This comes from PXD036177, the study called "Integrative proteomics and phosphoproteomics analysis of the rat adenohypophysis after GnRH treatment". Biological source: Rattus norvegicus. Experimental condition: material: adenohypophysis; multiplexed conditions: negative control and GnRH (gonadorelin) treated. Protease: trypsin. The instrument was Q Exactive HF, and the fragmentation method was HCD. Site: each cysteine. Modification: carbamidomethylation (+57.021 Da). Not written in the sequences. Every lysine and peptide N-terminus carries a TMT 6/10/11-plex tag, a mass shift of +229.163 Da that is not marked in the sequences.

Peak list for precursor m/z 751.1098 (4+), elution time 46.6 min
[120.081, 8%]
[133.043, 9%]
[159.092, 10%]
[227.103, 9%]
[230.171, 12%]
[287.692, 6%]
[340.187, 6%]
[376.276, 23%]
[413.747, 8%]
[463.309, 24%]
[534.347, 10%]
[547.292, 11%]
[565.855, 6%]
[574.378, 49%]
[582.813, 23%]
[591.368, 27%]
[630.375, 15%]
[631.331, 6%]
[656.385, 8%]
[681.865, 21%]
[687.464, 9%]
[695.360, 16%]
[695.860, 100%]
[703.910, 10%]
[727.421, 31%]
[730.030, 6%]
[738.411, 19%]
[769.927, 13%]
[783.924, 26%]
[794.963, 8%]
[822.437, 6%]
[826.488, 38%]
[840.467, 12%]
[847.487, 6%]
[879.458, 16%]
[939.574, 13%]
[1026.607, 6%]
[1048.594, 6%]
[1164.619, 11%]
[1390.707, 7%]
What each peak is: y1 (376.276), y2 (463.309), y3 (534.347), y4 (591.368), y6 (822.437), y7 (879.458), b4 (656.385), b5 (727.421), b6 (826.488), b7 (939.574), b8 (1026.607), int. EPL (340.187), imm. C(cam) (133.043), imm. W (159.092), tag ion (230.171)
Proposed sequence: SEPLAVLSCEEASCSSWGACGASK
Confidence in the match: 90%
PTMs: only the fixed ones | Chemical formula: C119[13C]8H203N31[15N]2O44S3 | Theoretical neutral mass: 3000.4033 Da | Share of listed intensity explained: 37% | Bonds covered: 11 of 23 | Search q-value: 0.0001 | Species: Rattus norvegicus